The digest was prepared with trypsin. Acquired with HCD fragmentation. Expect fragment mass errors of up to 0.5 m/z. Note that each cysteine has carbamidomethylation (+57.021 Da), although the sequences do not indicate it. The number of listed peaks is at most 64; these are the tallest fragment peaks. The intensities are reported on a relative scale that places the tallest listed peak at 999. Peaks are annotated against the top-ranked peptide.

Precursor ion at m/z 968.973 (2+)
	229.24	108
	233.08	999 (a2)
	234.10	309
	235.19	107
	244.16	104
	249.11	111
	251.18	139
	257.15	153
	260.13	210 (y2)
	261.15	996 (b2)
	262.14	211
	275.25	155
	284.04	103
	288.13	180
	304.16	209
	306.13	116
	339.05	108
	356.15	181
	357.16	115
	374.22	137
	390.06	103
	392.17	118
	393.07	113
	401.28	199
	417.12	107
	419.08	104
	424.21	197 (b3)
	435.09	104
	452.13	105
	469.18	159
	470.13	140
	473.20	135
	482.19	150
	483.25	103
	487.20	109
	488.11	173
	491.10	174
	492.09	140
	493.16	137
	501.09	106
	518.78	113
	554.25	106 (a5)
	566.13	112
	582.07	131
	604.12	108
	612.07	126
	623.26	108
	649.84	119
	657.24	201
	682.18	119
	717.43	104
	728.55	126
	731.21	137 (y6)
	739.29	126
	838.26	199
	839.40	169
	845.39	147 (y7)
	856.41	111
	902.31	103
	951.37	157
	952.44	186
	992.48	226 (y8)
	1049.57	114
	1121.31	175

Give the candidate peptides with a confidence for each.
FLYSAFSEFNNEDIIK (confidence 99%)

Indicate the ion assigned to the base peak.
For m/z 233.08, the assignment is a2: the first 2 residues (FL), charge 1+, minus CO.

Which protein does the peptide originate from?
Uncharacterized protein YtfP (ytfP, Q795R8), residues 71 to 86.